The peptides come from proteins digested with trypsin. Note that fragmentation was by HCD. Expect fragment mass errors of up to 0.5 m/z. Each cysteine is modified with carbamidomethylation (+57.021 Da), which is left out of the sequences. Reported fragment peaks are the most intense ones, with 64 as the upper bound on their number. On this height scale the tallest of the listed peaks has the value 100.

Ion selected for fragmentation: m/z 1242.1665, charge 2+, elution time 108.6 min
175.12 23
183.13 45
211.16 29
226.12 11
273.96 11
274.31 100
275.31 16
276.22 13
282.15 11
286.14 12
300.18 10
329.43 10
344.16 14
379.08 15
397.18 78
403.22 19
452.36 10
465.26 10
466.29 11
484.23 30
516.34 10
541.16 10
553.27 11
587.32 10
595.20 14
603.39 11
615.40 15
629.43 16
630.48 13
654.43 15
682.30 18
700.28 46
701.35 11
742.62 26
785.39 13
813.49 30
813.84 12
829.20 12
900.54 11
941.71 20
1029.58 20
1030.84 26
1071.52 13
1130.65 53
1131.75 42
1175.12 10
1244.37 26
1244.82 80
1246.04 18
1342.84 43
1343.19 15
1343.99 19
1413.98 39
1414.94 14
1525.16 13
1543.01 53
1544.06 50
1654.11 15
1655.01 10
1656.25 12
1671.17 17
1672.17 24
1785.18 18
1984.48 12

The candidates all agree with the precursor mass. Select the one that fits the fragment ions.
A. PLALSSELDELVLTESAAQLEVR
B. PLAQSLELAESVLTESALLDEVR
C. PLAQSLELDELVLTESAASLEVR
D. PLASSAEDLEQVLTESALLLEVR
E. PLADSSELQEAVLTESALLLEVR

E - PLADSSELQEAVLTESALLLEVR. Match counts for b and y ions: 6 for A, 6 for B, 7 for C, 14 for D and 20 for E.

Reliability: 99%
Peak identities:
175.12 → y1
183.13 → a2
211.16 → b2
274.31 → y2
282.15 → b3
379.08 → b4-H2O
397.18 → b4
403.22 → y3
466.29 → b5-H2O
484.23 → b5
516.34 → y4
553.27 → b6-H2O
629.43 → y5
682.30 → b7-H2O
700.28 → b7
701.35 → b7 isotope
742.62 → y6
785.39 → a8
813.49 → y7 or b8
900.54 → y8
1029.58 → y9
1130.65 → y10
1131.75 → y10 isotope
1342.84 → y12
1413.98 → y13
1414.94 → y13 isotope
1543.01 → y14
1544.06 → y14 isotope